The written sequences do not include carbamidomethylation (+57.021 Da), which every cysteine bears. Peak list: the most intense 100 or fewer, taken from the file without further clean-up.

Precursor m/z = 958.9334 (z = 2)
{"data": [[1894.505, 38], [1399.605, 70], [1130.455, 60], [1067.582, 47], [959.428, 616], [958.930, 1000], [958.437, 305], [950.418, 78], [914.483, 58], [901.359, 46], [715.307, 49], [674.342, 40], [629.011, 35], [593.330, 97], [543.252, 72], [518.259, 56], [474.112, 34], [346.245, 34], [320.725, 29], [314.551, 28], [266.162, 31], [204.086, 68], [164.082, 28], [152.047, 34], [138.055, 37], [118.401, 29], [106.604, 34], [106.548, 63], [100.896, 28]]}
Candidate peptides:
1) SSRPDGDADNDIGVNQEK, probability 0.90
Mods: none
Calculated mass: 1915.8508 Da
Mass error: +0.8 ppm
Matched intensity: 66%
Bond coverage: 6 of 17
Order not fixed by the main ion series: S1-D5, G6-D7, A8-D9, N10-D11, G13-V14, N15-K18
Labelled peaks: y4 at 518.26 | y6 at 674.34 | b5 at 543.25 | b7 at 715.31 | b9 at 901.36 | b11 at 1130.46 | b14 at 1399.61 | precursor-NH3^2 at 950.42 | precursor^2 at 958.93 | precursor^2 13C at 959.43

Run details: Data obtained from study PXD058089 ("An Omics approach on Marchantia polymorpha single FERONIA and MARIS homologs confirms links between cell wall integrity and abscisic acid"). Species of origin: Marchantia polymorpha. Recorded for this sample: run type: fraction series; material: thallus with rhizoids; pooled conditions: Tak-1, Tak-2, Mpfer-1, Mpmri-1; extract: strong cation exchange fractionation; fraction: SCX fraction 5. The enzyme used for digestion was trypsin. Spectra were acquired by HCD fragmentation; the instrument was Q Exactive Plus.